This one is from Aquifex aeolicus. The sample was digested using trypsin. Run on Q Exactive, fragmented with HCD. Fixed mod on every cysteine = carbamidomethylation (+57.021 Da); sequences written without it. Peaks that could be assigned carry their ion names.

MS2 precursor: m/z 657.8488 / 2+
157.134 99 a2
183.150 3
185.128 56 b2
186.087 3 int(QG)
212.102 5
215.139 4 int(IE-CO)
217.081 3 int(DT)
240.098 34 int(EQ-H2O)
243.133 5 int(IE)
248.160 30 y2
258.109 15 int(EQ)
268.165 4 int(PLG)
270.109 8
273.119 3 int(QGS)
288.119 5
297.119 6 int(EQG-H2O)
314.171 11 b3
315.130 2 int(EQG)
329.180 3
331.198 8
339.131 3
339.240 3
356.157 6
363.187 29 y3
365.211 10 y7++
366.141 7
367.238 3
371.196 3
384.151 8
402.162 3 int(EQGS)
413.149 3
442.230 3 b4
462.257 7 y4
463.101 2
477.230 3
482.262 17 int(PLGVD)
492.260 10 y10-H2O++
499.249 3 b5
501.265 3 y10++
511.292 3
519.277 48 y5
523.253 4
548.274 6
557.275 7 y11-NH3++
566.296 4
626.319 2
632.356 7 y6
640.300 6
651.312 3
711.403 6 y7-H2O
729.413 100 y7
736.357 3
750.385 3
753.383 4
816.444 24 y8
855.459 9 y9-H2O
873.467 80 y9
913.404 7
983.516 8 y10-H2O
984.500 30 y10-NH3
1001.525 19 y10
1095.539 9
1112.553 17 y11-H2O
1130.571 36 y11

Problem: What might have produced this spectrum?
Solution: AIEQGSPLGVDTK
ID confidence: very high